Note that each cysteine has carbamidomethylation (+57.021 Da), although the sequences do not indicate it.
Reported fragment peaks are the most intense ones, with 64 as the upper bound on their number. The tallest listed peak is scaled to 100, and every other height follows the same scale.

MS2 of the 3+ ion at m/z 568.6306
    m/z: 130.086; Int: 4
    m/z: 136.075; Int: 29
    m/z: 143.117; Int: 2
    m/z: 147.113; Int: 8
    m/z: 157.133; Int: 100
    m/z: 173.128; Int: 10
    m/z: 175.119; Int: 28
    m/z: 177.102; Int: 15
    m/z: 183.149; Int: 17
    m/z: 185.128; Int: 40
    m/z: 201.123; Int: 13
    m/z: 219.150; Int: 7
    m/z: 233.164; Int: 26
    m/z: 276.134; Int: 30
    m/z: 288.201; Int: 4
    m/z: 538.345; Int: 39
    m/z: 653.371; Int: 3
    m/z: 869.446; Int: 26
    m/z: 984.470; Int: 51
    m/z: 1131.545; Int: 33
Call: ALAGFLFDSEDHLIR 99%
Share of listed intensity explained: 73% | Backbone bonds with an ion: 8 of 14 | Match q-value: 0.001 | Order not shown by the fragments: A1-L2, A3-L6, S9-E10, H12-L13
What each peak is:
a2	157.133
y1	175.119
b2	185.128
int AGF	276.134
y2	288.201
y4	538.345
y5	653.371
y7	869.446
y8	984.470
y9	1131.545

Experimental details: The enzyme used for digestion was trypsin. The experiment used Q Exactive as its mass spectrometer.